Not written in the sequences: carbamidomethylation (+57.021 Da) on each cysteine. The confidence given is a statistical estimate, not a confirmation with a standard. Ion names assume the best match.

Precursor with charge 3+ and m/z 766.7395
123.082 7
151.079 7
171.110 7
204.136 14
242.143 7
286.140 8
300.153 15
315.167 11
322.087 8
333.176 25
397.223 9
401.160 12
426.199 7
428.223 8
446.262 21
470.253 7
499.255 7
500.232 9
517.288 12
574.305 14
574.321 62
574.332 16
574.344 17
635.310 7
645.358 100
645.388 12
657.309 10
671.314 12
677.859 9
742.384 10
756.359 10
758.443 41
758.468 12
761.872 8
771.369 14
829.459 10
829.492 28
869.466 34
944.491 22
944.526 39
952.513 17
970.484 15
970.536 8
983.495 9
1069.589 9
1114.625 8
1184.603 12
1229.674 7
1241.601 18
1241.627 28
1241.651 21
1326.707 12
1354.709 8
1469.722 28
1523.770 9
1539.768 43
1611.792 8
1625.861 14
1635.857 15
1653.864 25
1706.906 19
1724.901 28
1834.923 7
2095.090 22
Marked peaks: {"204.14": "y2", "333.18": "y3", "446.26": "y4", "517.29": "y5", "574.32": "y6", "645.36": "y7", "758.44": "y8", "829.49": "y9", "944.49": "y10", "1114.63": "y12", "171.11": "b2", "671.31": "b6", "869.47": "b8", "970.48": "b9", "1184.60": "b11", "1241.63": "b12", "1354.71": "b13", "677.86": "b13^2+", "1469.72": "b14", "1653.86": "b16", "1724.90": "b17", "2095.09": "b21", "315.17": "y3-18", "761.87": "b15-18^2+", "1635.86": "b16-18", "1706.91": "b17-18", "1834.92": "b19-18", "1326.71": "a13", "1625.86": "a16", "286.14": "internal DGL"}
Best candidate: LGFESHVVTVDGLDALAGALEGK
Match probability: 99%
Alternative assignments: none close
Modifications: none
Chemical formula: C102H164N26O34
Monoisotopic mass: 2297.1903 Da
Precursor mass error: +2.8 ppm
Cleavages seen: 15 of 22
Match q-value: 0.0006
Measured neutral mass: 2297.197 Da
Order not shown by the fragments: L1-G2, F3-H6, V10-D11, G22-K23

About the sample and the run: Peptides were produced with trypsin as the protease. The peptides were measured on TripleTOF 5600.